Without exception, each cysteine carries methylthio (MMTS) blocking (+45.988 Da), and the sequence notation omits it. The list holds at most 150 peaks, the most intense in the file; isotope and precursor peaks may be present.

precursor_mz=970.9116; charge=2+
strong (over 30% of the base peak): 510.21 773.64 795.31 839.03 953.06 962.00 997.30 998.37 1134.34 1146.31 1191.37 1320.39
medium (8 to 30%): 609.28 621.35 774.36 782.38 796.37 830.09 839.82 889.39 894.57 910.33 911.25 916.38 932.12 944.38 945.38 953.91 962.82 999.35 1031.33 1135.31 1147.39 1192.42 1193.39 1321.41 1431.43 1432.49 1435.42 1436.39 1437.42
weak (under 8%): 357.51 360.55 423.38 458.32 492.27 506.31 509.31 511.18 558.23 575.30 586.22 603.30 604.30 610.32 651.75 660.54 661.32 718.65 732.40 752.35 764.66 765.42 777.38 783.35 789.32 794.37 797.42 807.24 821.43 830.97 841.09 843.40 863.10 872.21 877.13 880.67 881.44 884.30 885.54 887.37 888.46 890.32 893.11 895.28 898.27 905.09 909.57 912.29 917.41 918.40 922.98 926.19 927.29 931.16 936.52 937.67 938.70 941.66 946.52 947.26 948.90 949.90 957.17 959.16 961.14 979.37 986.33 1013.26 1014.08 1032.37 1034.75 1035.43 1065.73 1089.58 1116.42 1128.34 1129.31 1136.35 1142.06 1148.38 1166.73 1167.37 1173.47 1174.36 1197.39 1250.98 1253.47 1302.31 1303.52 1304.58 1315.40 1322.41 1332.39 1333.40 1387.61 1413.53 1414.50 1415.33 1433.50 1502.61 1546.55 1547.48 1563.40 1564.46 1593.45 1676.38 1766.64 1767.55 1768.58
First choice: YTIQDEGHSDWVSCVR - strong
Mods: only the fixed ones; Calculated mass: 1939.8193 Da; Error: -5.5 ppm; Cleavages seen: 13 of 15; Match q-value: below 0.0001; From protein: Small ribosomal subunit protein RACK1 (BEMITA_LOCUS9236, A0A9P0AFK3); Position in protein: 142-157; Organism: Bemisia tabaci; Order not shown by the fragments: S13-V15
Ions assigned:
510.21 → y4
511.18 → y4 isotope
609.28 → y5
610.32 → y5 isotope
621.35 → b5
782.38 → y13(2+)
789.32 → b7-H2O
795.31 → y6
796.37 → y6 isotope
807.24 → b7
839.03 → y14(2+)
889.39 → y15(2+)
910.33 → y7
911.25 → y7 isotope
926.19 → b8-H2O
944.38 → b8
945.38 → b8 isotope
962.00 → precursor-H2O(2+)
979.37 → y8-H2O
997.30 → y8
998.37 → y8 isotope
1013.26 → b9-H2O
1031.33 → b9
1032.37 → b9 isotope
1116.42 → y9-H2O
1128.34 → b10-H2O
1129.31 → b10-NH3
1134.34 → y9
1135.31 → y9 isotope
1146.31 → b10
1147.39 → b10 isotope
1173.47 → y10-H2O
1191.37 → y10
1192.42 → y10 isotope
1315.40 → b11-NH3
1320.39 → y11
1321.41 → y11 isotope
1332.39 → b11
1333.40 → b11 isotope
1413.53 → b12-H2O
1431.43 → b12
1432.49 → b12 isotope
1435.42 → y12
1436.39 → y12 isotope
1766.64 → b15
1767.55 → b15 isotope

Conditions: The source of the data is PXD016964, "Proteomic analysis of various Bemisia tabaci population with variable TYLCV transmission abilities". The sample analysed here came from Bemisia tabaci. Recorded for this sample: material: whole adult insects; medium: cotton seedlings. The digesting enzyme was trypsin. Which instrument? LTQ Orbitrap Velos. Low-resolution MS/MS; allow 0.5 m/z on fragment masses.